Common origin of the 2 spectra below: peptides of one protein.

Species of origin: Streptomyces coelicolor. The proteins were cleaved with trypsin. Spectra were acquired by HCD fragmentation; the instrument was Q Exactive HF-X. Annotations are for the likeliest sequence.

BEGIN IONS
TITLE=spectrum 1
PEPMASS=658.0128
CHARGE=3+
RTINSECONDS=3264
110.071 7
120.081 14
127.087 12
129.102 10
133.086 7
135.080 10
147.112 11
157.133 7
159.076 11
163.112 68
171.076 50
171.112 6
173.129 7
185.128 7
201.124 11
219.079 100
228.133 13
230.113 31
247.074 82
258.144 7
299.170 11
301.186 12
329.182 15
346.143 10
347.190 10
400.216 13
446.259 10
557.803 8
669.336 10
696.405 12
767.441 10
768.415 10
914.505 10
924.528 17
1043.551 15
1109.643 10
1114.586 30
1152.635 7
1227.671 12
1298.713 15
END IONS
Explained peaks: 147.112: y1, 347.190: y3, 446.259: y4, 696.405: y6, 767.441: y7, 914.505: y8, 1043.551: y9, 1114.586: y10, 557.803: y10^2, 1227.671: y11, 1298.713: y12, 247.074: b2, 346.143: b3, 129.102: y1-H2O, 258.144: y2-H2O, 329.182: y3-H2O, 219.079: a2, 157.133: AL-CO internal, 159.076: TG internal, 171.112: AV internal, 173.129: VT-CO internal, 185.128: AL internal, 201.124: VT internal, 228.133: GAV internal, 230.113: TGA internal, 299.170: GAVA internal, 110.071: imm(H), 120.081: imm(F)
Suggested sequence: DMVTGAVALAEFAHIVAEK, probability 0.99

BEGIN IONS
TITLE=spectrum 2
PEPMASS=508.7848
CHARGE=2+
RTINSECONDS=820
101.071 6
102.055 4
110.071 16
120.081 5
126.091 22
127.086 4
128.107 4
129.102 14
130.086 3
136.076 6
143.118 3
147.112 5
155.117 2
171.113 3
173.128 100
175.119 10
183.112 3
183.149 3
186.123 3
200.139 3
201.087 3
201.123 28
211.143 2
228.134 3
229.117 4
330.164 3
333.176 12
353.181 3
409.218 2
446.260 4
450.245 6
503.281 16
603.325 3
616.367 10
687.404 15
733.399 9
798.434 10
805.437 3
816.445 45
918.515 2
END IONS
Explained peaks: 147.112: y1, 333.176: y3, 446.260: y4, 503.281: y5, 616.367: y6, 687.404: y7, 816.445: y8, 201.123: b2, 330.164: b3, 129.102: y1-H2O, 130.086: y1-NH3, 798.434: y8-H2O, 183.112: b2-H2O, 173.128: a2, 143.118: LG-CO internal, 171.113: LG internal, 201.087: EA internal, 228.134: GLG internal, 229.117: VE internal, 102.055: imm(E)
Suggested sequence: TVEALGLGEK, probability 0.99

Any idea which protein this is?
Fructose-bisphosphate aldolase (fba, Q9X8R6).

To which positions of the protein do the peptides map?
DMVTGAVALAEFAHIVAEK (67-85), TVEALGLGEK (190-199).

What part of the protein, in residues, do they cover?
That is 29 of 343 residues, so 8%.